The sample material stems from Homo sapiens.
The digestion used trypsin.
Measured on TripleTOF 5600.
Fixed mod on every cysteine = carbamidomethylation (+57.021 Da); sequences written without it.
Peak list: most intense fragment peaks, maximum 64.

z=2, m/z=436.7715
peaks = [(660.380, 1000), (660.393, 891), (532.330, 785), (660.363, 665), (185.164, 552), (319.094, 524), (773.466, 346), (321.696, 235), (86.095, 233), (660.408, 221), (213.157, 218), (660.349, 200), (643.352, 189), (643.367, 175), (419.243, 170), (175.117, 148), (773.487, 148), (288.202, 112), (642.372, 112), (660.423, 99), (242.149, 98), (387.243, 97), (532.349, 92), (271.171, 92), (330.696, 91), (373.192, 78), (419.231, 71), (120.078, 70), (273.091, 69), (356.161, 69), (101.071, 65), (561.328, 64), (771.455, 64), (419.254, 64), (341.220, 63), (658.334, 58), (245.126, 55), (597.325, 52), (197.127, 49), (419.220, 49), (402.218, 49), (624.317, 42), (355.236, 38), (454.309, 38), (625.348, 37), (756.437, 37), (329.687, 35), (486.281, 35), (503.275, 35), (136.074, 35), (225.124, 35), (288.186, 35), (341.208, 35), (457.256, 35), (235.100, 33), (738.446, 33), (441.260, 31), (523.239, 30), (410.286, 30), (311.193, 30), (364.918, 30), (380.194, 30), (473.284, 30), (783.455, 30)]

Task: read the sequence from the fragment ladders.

Taking the precursor at m/z 436.7715 with its charge of 2+, we get a neutral mass of 871.528 Da.

y series from the C-terminal end, starting value H2O + H+ (19.018):
y1 175.117: +156.099 = R
y2 288.202: +113.085 = L/I
y3 419.243: +131.041 = M
y4 532.330: +113.087 = L/I
y5 660.380: +128.050 = Q
y6 773.466: +113.086 = L/I
MH+ minus the last y ion: 99.07 = V

Starting from a proton (1.007), the b series reads from the N-terminus:
b2 213.157: +212.150 = a gap, perhaps L/I + V
b3 341.220: +128.063 = Q
b4 454.309: +113.089 = L/I
Last b ion to MH+ minus water: 400.22 = a gap, not read here

Matched to VLQLMLR, 871.531 Da calc. The masses do not tell L from I, so that choice is not read from the ladders.

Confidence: very strong
Labelled peaks:
86.095 → imm. L/I
101.071 → imm. Q
175.117 → y1
185.164 → a2
213.157 → b2
242.149 → internal-LQ
271.171 → y2-NH3
288.202 → y2
330.696 → y5++
341.220 → b3
355.236 → internal-LQL
373.192 → internal-QLM
387.243 → y6++
402.218 → y3-NH3
419.243 → y3
454.309 → b4
532.330 → y4
643.352 → y5-NH3
660.380 → y5
756.437 → y6-NH3
773.466 → y6